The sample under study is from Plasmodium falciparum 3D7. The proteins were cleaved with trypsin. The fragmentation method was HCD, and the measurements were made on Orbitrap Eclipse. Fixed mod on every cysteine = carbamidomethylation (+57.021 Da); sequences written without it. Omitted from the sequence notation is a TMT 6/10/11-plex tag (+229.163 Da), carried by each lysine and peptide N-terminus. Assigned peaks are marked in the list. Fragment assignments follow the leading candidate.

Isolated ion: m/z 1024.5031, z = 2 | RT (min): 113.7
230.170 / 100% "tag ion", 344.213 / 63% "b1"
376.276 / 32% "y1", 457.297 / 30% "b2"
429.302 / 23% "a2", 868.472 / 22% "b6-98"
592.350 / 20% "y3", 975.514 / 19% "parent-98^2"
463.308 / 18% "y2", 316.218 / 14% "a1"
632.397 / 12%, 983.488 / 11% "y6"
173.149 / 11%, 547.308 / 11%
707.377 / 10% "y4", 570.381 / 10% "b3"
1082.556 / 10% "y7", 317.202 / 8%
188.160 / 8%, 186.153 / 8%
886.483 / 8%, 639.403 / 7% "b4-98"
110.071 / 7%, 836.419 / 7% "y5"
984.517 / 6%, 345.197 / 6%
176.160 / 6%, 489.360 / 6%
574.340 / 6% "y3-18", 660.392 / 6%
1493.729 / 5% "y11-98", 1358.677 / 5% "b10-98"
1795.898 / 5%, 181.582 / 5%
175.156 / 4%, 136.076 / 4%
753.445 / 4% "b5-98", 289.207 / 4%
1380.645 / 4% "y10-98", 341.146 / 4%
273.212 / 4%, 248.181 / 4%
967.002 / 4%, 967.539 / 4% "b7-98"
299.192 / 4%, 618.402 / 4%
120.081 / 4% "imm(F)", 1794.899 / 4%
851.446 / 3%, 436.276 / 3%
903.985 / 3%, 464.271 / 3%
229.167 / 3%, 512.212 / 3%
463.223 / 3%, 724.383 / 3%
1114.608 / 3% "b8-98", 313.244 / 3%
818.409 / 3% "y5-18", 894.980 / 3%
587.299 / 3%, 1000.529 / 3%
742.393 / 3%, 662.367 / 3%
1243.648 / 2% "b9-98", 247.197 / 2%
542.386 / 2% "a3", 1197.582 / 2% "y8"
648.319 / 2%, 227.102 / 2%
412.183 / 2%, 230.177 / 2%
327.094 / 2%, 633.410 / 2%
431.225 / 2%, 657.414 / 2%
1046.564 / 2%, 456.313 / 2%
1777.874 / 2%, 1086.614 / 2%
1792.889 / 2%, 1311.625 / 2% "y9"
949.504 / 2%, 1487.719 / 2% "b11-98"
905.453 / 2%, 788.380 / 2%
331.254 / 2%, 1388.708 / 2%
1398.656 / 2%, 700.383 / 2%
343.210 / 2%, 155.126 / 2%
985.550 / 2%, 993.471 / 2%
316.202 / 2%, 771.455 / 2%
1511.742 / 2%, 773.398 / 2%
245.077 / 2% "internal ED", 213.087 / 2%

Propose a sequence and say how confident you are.
NILS(+79.97)NDVFEDESK [0.99]

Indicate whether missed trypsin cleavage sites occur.
None were missed.

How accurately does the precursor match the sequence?
Taking 1024.5031 as the calculated m/z, the error equals 0.0 ppm.

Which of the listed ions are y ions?
y1, y2, y3, y4, y5, y6, y7, y8 and y9.